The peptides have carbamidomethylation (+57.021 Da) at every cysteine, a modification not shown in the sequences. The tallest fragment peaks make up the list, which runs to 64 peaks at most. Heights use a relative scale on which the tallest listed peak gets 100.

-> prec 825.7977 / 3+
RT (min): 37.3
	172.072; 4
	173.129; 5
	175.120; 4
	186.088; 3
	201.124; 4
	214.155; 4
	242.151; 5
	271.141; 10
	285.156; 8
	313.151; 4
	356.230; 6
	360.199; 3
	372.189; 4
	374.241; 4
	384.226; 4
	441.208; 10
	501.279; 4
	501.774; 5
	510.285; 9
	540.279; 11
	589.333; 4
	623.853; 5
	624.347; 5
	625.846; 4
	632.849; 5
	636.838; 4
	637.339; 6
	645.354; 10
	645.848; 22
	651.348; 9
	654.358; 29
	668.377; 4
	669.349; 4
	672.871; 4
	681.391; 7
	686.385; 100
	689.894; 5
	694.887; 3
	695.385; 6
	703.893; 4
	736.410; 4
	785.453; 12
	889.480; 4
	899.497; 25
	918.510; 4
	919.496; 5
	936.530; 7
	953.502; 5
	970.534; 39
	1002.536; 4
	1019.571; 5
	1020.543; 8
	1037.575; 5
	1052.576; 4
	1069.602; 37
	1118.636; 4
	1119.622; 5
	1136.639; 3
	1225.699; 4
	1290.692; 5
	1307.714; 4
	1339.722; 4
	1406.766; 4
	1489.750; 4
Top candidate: QLVSHK(carb)SITVNGVVANVPSQQVK (confidence 0.65); else (carb)-QLVSHKSITVNGVVANVPSQQVK (confidence 0.25)
The fragments leave the site open.
Neutral mass: 2474.371 Da
Fragment annotation, assuming the first:
172.07,internal NG
173.13,internal SI-CO
186.09,internal AN
201.12,internal SI
214.16,a2
242.15,b2
271.14,internal VNG
285.16,internal VAN
313.15,internal PSQ
356.23,y3-H2O
360.20,b6-NH3^2+
372.19,internal TVNG
374.24,y3
384.23,y7-H2O^2+
441.21,internal PSQQ
510.29,b9-H2O^2+
540.28,internal PSQQV
589.33,y5
625.85,b11^2+
645.35,b12-H2O^2+
645.85,b12-NH3^2+
654.36,b12^2+
668.38,y6-H2O
686.39,y6
694.89,b13-H2O^2+
695.39,b13-NH3^2+
703.89,b13^2+
736.41,b6
785.45,y7
899.50,y8
918.51,b8-H2O
919.50,b8-NH3
936.53,b8
953.50,y9-NH3
970.53,y9
1019.57,b9-H2O
1020.54,b9-NH3
1037.58,b9
1052.58,y10-NH3
1069.60,y10
1118.64,b10-H2O
1119.62,b10-NH3
1136.64,b10
1225.70,y12
1290.69,b12-NH3
1307.71,b12
1339.72,y13
1406.77,b13

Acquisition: The sample material stems from Burkholderia sp. H5.7(2011). Digest: trypsin. The data come from Q Exactive.